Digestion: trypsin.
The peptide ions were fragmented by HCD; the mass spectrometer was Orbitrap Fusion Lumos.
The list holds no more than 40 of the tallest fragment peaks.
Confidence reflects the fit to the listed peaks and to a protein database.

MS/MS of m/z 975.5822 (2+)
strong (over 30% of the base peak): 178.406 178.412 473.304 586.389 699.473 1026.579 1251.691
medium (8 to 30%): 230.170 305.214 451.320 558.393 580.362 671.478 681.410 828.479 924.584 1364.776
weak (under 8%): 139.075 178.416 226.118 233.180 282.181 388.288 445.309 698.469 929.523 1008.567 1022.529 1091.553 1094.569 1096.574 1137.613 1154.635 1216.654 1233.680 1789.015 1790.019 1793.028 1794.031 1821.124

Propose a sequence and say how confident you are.
[TMTpro]-PALIPQPTFTEK[TMTpro]
Reliability: high, 99%

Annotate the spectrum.
y1 +K[TMTpro] = 451.320 | y2 +E = 580.362 | y3 +T = 681.410 | y4 +F = 828.479 | y5 +T = 929.523 | y6 +P = 1026.579 | y7 +Q = 1154.635 | y8 +P = 1251.691 | y9 +I = 1364.776 | b2 +[TMTpro]-PA = 473.304 | b3 +L = 586.389 | b4 +I = 699.473 | b6 +PQ = 924.584 | y6-H2O = 1008.567 | y7-NH3 = 1137.613 | y8-H2O = 1233.680 | a2 = 445.309 | a3 = 558.393 | a4 = 671.478 | int(PQ) = 226.118 | whole tag = 305.214

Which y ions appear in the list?
y1, y2, y3, y4, y5, y6, y7, y8 and y9.

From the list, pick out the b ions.
b2, b3, b4 and b6.

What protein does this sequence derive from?
Nuclear pore complex protein Nup107 (NUP107, P57740), residues 774 to 785.

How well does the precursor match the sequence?
+0.8 ppm, based on a calculated m/z of 975.5814.